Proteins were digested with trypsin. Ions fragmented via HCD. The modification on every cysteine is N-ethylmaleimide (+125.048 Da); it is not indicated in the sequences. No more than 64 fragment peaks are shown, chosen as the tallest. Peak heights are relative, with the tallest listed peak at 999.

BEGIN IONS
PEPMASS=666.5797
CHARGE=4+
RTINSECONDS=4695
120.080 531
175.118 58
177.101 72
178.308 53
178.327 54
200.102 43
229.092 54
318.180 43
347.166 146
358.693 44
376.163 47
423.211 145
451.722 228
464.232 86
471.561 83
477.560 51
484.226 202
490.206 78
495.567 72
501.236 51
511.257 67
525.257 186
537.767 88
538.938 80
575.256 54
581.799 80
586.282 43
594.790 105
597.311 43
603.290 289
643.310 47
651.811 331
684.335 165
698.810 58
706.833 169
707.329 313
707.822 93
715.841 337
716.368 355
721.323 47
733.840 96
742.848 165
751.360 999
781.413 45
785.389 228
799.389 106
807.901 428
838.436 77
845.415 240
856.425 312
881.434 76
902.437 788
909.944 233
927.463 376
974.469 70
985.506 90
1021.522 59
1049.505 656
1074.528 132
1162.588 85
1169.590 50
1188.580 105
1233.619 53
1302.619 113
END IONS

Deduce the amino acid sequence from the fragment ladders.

Neutral mass 2662.290 Da (precursor m/z 666.5797, 4+).

The y series goes from the C-terminus, and its starting value is water plus a proton (19.018):
y1 175.118: +156.100 = R
y3 347.166: +172.048 = a mass that would fit D + G
y4 484.226: +137.060 = H
y5 597.311: +113.085 = L/I
y6 684.335: +87.024 = S
y7 785.389: +101.054 = T
y8 856.425: +71.036 = A
y9 927.463: +71.038 = A
y10 1074.528: +147.065 = F
y11 1188.580: +114.052 = N
y12 1302.619: +114.039 = N
End of the y ladder to MH+: 1360.68 = an open gap

b series, N-terminal end first, starting from the mass of a proton (1.007):
b? 490.206: +489.199 = an open gap
b? 603.290: +113.084 = L/I
b? 716.368: +113.078 = L/I
b? 845.415: +129.047 = E
b? 902.437: +57.022 = G
b? 1049.505: +147.068 = F
b? 1162.588: +113.083 = L/I
b? 1233.619: +71.031 = A

From b 1233.619, y 1302.619 and the neutral mass: 128.07 = Q

Combined: <gap 489.199>LLEGFLAQNNFAATSLH<gap 172.048>R. These steps give only the mass of each gap. Leu and Ile weigh the same, so both are written L.

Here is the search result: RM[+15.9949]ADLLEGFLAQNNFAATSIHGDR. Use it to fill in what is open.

489.199: RM[+15.9949]AD, 489.201 by calculation
172.048: GD, 172.048 by calculation
Calculated mass 2662.292 Da; observed 2662.290 Da.

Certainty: high
Interpreted peaks: immonium F (120.080), y1 (175.118), int AQ (200.102), int NN (229.092), int GFL (318.180), y3 (347.166), b6^2 (358.693), int NNF (376.163), b7^2 (423.211), b8^2 (451.722), y9^2 (464.232), y13^3 (477.560), y4 (484.226), b4 (490.206), y14^3 (501.236), b9^2 (525.257), y10^2 (537.767), y15^3 (538.938), b10^2 (581.799), y11-NH3^2 (586.282), y11^2 (594.790), y5 (597.311), b5 (603.290), y12^2 (651.811), y6 (684.335), y13-H2O^2 (706.833), y13-NH3^2 (707.329), y13^2 (715.841), b6 (716.368), y14-NH3^2 (742.848), y14^2 (751.360), b7-CH4SO (781.413), y7 (785.389), y15-NH3^2 (799.389), y15^2 (807.901), b8-CH4SO (838.436), b7 (845.415), y8 (856.425), y16^2 (881.434), b8 (902.437), y17^2 (909.944), y9 (927.463), y18^2 (974.469), b9-CH4SO (985.506), b9 (1049.505), y10 (1074.528), b10 (1162.588), y11 (1188.580), b11 (1233.619), y12 (1302.619)